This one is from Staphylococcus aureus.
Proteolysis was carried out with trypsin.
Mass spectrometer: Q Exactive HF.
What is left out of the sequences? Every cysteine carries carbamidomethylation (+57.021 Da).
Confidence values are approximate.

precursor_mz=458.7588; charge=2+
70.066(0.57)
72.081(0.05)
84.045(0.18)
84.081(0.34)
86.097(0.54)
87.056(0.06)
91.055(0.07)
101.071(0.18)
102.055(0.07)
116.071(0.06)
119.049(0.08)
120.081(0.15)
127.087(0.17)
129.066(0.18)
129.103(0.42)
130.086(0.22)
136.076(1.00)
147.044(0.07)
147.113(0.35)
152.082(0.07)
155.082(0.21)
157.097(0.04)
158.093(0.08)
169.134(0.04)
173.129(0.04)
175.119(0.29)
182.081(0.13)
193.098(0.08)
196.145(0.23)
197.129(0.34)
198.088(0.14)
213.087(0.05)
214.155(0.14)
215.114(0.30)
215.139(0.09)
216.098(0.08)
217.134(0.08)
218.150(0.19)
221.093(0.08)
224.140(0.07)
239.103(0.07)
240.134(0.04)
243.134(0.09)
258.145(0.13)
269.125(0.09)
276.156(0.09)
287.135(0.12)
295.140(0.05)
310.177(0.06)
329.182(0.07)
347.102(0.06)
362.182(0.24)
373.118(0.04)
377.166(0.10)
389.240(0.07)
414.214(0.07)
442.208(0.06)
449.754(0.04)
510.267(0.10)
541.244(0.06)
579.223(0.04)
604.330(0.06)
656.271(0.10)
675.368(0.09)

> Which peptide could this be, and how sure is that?
QIASQIEK
Match probability: 99%
Other candidates: none

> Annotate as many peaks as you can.
147.113 [y1]; 276.156 [y2]; 389.240 [y3]; 604.330 [y5]; 675.368 [y6]; 129.103 [y1-H2O]; 130.086 [y1-NH3]; 258.145 [y2-H2O]; 329.182 [y6-H2O 2+]; 224.140 [b2-H2O]; 510.267 [b5-H2O]; 101.071 [a1]; 214.155 [a2]; 449.754 [parent-H2O 2+]; 269.125 [ASQ-H2O internal]; 287.135 [ASQ internal]; 84.045 [immonium E-H2O]; 84.081 [immonium K-NH3]; 86.097 [immonium L/I]; 102.055 [immonium E]

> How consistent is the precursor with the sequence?
+0.5 ppm, based on a calculated m/z of 458.7585.

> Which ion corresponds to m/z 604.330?
m/z 604.330 represents y5, namely the last 5 residues (SQIEK), charge 1+.

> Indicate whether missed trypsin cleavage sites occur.
No site was missed.